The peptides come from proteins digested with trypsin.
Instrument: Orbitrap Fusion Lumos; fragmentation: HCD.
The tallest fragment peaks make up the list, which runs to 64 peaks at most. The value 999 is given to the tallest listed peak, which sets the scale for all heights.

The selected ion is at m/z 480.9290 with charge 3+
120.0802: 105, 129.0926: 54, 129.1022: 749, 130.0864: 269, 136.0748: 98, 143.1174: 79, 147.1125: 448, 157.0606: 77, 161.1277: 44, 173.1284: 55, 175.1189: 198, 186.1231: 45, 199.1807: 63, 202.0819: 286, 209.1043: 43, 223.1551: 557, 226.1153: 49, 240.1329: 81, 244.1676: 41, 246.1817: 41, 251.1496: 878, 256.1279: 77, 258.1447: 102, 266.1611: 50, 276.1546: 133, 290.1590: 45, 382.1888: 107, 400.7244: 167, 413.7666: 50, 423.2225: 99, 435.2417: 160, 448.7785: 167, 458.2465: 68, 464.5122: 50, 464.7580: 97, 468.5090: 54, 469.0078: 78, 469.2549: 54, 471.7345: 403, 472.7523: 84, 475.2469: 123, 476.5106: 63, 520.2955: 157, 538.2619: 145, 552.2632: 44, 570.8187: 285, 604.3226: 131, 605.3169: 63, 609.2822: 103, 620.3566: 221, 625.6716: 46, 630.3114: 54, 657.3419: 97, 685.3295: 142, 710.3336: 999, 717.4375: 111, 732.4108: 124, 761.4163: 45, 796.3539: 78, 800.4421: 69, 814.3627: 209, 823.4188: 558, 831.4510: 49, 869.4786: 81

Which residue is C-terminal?
R, that is, arginine.

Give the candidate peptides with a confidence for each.
SNVTAVHKANIMR, probability 0.99

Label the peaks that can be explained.
y1 at 175.1189 | b2 at 202.0819 | y7^2 at 435.2417 | y9^2 at 520.2955 | y10^2 at 570.8187 | y5 at 604.3226 | y11^2 at 620.3566 | y7 at 869.4786
Probable co-eluting peptide: HLTGEFEK, 2+, precursor 480.74. Ions: y1 at 147.1125 | b2 at 251.1496 | y2 at 276.1546 | y3 at 423.2225 | b5 at 538.2619 | y4 at 552.2632 | b6 at 685.3295 | y6 at 710.3336 | y7 at 823.4188